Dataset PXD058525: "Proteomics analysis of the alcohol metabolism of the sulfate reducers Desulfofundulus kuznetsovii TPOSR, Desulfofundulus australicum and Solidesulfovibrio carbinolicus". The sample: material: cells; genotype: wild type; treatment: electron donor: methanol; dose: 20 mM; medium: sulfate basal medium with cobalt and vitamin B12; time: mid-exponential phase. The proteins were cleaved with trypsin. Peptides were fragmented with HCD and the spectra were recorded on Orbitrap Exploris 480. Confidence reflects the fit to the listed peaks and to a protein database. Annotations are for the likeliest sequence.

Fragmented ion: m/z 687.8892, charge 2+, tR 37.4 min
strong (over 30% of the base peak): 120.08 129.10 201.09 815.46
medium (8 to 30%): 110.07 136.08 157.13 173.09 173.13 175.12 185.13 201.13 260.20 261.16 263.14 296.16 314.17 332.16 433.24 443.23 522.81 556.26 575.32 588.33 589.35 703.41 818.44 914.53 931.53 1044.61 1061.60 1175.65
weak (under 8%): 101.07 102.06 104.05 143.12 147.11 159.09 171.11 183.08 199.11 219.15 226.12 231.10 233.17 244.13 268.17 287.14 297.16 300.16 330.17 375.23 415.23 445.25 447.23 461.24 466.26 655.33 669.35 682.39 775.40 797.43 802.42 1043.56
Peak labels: 147.11 is y1, 260.20 is y2, 375.23 is y3, 589.35 is y5, 815.46 is y7, 914.53 is y8, 1061.60 is y9, 201.09 is b2, 314.17 is b3, 461.24 is b4, 129.10 is y1-H2O, 183.08 is b2-H2O, 296.16 is b3-H2O, 443.23 is b4-H2O, 102.06 is a1, 173.09 is a2, 433.24 is a4, 157.13 is AL-CO internal, 185.13 is AL internal, 231.10 is ET internal, 233.17 is LF-CO internal, 261.16 is LF internal, 556.26 is PETLD internal, 669.35 is PETLDL internal, 120.08 is imm(F)
Ranked matches: {"EALFVPETLDLK": "fairly confident, 90%"}
Backbone bonds with an ion: 8 of 11
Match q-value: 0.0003